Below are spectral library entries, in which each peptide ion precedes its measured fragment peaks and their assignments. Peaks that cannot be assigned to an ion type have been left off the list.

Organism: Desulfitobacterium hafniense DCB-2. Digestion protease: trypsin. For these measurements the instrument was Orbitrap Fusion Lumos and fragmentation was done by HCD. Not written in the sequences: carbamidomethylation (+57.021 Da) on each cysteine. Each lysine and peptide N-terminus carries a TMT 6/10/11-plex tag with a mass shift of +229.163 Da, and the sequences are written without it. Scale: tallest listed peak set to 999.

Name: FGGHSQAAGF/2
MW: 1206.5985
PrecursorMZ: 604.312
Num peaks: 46
101.072 98 imm(Q)
110.072 470 imm(H)
115.087 15 int(AA-28)
120.082 92 imm(F)
143.083 18 int(AA)
166.087 134 y1
172.109 25 int(QA-28)
195.089 12 int(GH)
198.089 25 int(SQ-18)
200.104 47 int(QA)
207.089 13 int(HS-18)
216.099 132 int(SQ)
223.109 128 y2
225.100 17 int(HS)
230.172 157 cleaved tag
252.111 12 int(GGH)
269.126 21 int(SQA-18)
271.142 17 int(QAA)
287.137 95 int(SQA)
294.147 20 y3
349.187 522 b5-18^2+
349.246 48 a1
358.193 512 b5^2+
377.242 84 b1
406.268 12 a2
413.217 719 b6-18^2+
422.222 634 b6^2+
434.263 143 b2
448.736 79 b7-18^2+
449.228 76 b7-17^2+
457.741 364 b7^2+
463.290 102 a3
484.748 16 b8-17^2+
491.285 999 b3
493.260 31 b8^2+
521.771 12 b9^2+
600.350 338 a4
628.345 408 b4
687.382 120 a5
697.367 244 b5-18
715.377 306 b5
815.441 42 a6
825.426 23 b6-18
843.436 85 b6
886.479 12 a7
914.474 26 b7
ID confidence: 0.99

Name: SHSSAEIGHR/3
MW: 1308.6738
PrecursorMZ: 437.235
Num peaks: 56
102.056 110 imm(E)
110.072 771 imm(H)
112.088 41 imm(R-17)
147.077 77 int(SS-28)
156.593 51 y2^2+
157.062 218 int(SS-18)
158.093 177 y1-17
159.077 78 int(SA)
167.094 158 int(GH-28)
173.093 59 int(AE-28)
175.072 45 int(SS)
175.120 983 y1
185.104 62 y3^2+
195.089 376 int(GH)
201.088 83 int(AE)
225.099 46 int(HS)
227.636 924 b2^2+
230.172 282 cleaved tag
241.647 38 y4^2+
262.147 602 b3-18^2+
271.152 451 b3^2+
288.121 65 int(SAE)
289.209 161 a1
295.153 216 y2-17
305.663 773 b4-18^2+
308.173 90 int(IGH)
312.180 207 y2
314.668 268 b4^2+
317.204 650 b1
341.182 247 b5-18^2+
350.187 103 b5^2+
352.175 304 y3-17
369.202 999 y3
414.709 43 b6^2+
426.270 378 a2
454.265 919 b2
465.259 129 y4-17
482.286 889 y4
513.302 64 a3
523.287 65 b3-18
541.297 169 b3
593.319 173 y5-18
600.334 91 a4
610.319 109 b4-18
611.329 563 y5
628.330 195 b4
665.342 49 y6-17
671.372 114 a5
681.356 48 b5-18
682.366 460 y6
699.367 151 b5
751.388 52 y7-18
769.399 326 y7
800.414 82 a6
828.410 169 b6
856.431 128 y8
ID confidence: 0.99

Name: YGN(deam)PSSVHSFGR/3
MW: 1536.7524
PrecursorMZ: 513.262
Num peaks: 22
110.072 933 imm(H)
136.077 353 imm(Y)
158.093 66 y1-17
175.120 99 y1
230.172 999 cleaved tag
293.150 59 y5-18^2+
302.155 124 y5^2+
379.211 93 y3
450.258 55 b2
466.244 397 y4
565.286 789 b3
603.303 306 y5
702.371 55 y6
731.359 60 b5-18
749.370 65 b5
789.404 89 y7
808.410 78 a6
818.391 125 b6-18
836.402 132 b6
876.437 53 y8
877.437 54 y8 isotope
973.489 63 y9
ID confidence: 0.99

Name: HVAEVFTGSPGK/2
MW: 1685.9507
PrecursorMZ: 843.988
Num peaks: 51
110.072 35 imm(H)
120.081 21 imm(F)
171.114 14 int(VA)
173.093 11 int(AE-28)
201.088 29 int(AE)
229.119 11 int(EV)
230.171 999 cleaved tag
249.125 16 int(FT)
300.157 59 int(VAE)
339.236 278 a1
367.232 857 b1
376.278 172 y1
433.300 49 y2
438.306 122 a2
447.227 12 int(AEVF)
466.301 494 b2
509.344 24 a3
512.343 13 y3-18
530.354 860 y3
537.338 316 b3
617.386 185 y4
638.387 131 a4
656.397 28 y5-18
666.382 682 b4
674.408 243 y5
737.456 99 a5
757.445 28 y6-18
765.451 316 b5
775.456 256 y6
834.982 28 prec-18^2+
884.525 54 a6
904.514 32 y7-18
912.520 162 b6
922.526 341 y7
985.572 21 a7
995.557 61 b7-18
1003.588 13 y8-18
1013.568 67 b7
1021.594 161 y8
1052.579 27 b8-18
1070.590 72 b8
1129.627 67 a9
1132.626 27 y9-18
1139.611 77 b9-18
1150.638 112 y9
1157.622 98 b9
1203.666 30 y10-18
1221.675 226 y10
1302.731 20 y11-18
1311.698 11 b11
1320.744 146 y11
ID confidence: 0.99

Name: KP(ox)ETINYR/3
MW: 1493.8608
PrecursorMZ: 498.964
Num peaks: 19
112.088 36 imm(R-17)
136.076 155 imm(Y)
158.093 83 y1-17
175.120 368 y1
230.172 999 cleaved tag
321.158 86 y2-17
329.184 31 int(TIN)
338.184 61 y2
435.201 99 y3-17
452.228 131 y3
465.790 45 b4^2+
565.313 84 y4
579.353 70 b6^2+
579.855 83 b6^2+ isotope
660.881 199 b7^2+
666.360 366 y5
777.392 61 y6-18
795.404 215 y6
890.440 47 y7-18
ID confidence: 0.90